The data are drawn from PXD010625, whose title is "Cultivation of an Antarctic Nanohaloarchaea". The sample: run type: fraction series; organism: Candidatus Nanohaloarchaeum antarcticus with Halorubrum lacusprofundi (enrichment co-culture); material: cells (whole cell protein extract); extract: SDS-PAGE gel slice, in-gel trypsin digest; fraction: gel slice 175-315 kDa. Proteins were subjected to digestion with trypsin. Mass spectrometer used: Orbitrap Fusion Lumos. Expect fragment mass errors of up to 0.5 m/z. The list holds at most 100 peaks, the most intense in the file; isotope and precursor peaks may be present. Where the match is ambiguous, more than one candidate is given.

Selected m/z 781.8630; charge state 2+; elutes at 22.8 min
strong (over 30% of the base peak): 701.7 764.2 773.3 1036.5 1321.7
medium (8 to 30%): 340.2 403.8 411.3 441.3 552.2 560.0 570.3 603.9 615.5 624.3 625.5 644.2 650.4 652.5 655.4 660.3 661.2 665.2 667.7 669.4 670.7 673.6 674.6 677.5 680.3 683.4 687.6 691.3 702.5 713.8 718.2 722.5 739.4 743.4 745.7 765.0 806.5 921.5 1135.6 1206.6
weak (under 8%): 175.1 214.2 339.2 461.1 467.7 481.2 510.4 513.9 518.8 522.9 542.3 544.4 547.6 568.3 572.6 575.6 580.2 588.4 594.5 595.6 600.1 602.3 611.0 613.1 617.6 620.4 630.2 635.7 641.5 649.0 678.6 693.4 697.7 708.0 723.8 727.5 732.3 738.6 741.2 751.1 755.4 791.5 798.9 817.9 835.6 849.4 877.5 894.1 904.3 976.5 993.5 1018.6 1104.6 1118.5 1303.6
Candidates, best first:
- QLDAVDDHVEHER [99%]
Molecular formula: C64H99N21O25; Monoisotopic mass: 1561.7121 Da; Precursor error: -0.4 ppm; Share of listed intensity explained: 42%; Backbone bonds with an ion: 10 of 12; Neutral mass: 1561.711 Da; Order not shown by the fragments: Q1-L2, H11-E12
Ion assignments: 175.1 y1, 214.2 a2, 339.2 b3-H2O, 340.2 b3-NH3, 403.8 y6^2, 411.3 b4-NH3, 441.3 y3, 510.4 b5-NH3, 518.8 y8^2, 568.3 y9^2, 570.3 y4, 603.9 y10^2, 624.3 b6-H2O, 652.5 y5-NH3 or y11-H2O^2, 669.4 y5, 739.4 b7-H2O, 773.3 parent-H2O^2, 806.5 y6, 877.5 b8-NH3, 921.5 y7, 976.5 b9-NH3, 993.5 b9, 1018.6 y8-H2O, 1036.5 y8, 1104.6 b10-H2O, 1118.5 y9-NH3, 1135.6 y9, 1206.6 y10, 1303.6 y11-H2O, 1321.7 y11